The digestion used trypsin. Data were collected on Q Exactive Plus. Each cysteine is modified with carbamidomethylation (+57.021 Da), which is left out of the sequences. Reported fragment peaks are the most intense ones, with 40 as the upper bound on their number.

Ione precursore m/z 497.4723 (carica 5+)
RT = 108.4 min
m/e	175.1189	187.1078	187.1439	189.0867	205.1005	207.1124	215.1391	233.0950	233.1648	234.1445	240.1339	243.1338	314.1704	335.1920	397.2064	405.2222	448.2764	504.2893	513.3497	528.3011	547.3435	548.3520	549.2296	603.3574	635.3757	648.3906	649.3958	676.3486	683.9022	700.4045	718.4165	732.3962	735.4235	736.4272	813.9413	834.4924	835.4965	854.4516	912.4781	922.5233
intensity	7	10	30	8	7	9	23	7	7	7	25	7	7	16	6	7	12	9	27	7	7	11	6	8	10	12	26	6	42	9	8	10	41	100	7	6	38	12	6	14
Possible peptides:
#1 TLIEALDTMEPPKRPYDKPLR, 90%
Modified residues: none
Chemical formula: C111H183N29O33S
Bonds covered: 7 of 20
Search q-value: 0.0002
Species: Plasmodium berghei
Stretches of unproven order: T1-L2, I3-A5, L6-T8, M9-E10, P12-D17, K18-L20
Annotated peaks:
175.1189	y1
187.1439	a2
215.1391	b2
314.1704	int IEA
513.3497	y4
528.3011	b5
635.3757	y10 2+
683.9022	y11 2+
813.9413	y13 2+